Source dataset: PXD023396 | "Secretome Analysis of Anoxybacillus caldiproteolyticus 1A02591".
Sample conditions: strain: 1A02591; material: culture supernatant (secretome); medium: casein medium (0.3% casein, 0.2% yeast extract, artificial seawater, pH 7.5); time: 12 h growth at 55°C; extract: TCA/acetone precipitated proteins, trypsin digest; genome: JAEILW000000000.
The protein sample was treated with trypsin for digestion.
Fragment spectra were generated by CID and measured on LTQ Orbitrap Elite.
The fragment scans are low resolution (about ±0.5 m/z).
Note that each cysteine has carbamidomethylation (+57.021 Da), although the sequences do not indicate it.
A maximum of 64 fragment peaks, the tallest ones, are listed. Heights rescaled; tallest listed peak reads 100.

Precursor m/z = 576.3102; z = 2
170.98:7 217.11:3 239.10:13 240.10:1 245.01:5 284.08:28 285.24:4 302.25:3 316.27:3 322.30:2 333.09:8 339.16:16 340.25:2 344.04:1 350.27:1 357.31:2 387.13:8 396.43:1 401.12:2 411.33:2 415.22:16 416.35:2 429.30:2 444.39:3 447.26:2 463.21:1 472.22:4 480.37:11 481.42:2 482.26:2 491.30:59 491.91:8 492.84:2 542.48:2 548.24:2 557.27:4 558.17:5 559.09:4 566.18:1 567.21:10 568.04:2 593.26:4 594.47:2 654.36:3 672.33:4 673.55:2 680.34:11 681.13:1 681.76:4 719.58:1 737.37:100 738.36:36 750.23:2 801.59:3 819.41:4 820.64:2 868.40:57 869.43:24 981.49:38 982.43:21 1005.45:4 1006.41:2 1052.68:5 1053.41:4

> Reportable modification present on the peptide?
None to report.

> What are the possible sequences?
* VALMGSLFGEK (confidence 99%)

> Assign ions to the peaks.
- 333.09: y3
- 480.37: y4
- 593.26: y5
- 680.34: y6
- 737.37: y7
- 868.40: y8
- 981.49: y9
- 491.30: y9++
- 170.98: b2
- 284.08: b3
- 415.22: b4
- 472.22: b5
- 672.33: b7
- 819.41: b8
- 1005.45: b10
- 316.27: y3-NH3
- 654.36: b7-H2O
- 387.13: a4
- 567.21: parent-H2O++
- 416.35: b4 isotope
- 481.42: y4 isotope
- 738.36: y7 isotope
- 869.43: y8 isotope
- 982.43: y9 isotope
- 1006.41: b10 isotope

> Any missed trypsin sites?
None present.